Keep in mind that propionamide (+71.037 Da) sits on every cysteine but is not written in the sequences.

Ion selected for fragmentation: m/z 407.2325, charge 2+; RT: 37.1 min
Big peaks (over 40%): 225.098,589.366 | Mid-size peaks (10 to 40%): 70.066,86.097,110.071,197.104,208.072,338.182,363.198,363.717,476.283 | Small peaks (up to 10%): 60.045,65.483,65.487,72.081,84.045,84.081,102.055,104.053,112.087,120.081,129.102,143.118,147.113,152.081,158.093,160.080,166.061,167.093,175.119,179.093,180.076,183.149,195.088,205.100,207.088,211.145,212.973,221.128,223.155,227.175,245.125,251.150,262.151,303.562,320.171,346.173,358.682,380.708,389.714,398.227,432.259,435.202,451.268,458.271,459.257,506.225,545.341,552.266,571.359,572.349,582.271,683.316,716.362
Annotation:
a(1): 60.045
immonium L/I: 86.097
immonium H: 110.071
immonium R-NH3: 112.087
y(1)-NH3: 158.093
y(1): 175.119
a(2): 197.104
b(2)-H2O: 207.088
internal HL-CO: 223.155
b(2): 225.098
internal LL: 227.175
internal HL: 251.150
b(3): 338.182
y(3)-NH3: 346.173
y(3): 363.198
y(6)++: 363.717
precursor-H2O++: 398.227
b(4): 451.268
y(4)-H2O: 458.271
y(4)-NH3: 459.257
y(4): 476.283
y(5)-H2O: 571.359
y(5): 589.366
Sequences that fit:
- SHLLSTR - 70%

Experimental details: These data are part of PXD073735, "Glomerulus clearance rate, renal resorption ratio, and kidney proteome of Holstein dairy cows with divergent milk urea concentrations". Organism: Bos taurus. Recorded for this sample: strain: German Holstein; material: kidney cortex and medulla; medium: total mixed ration, 15% crude protein. The proteins underwent trypsin digestion. Run on Q Exactive HF.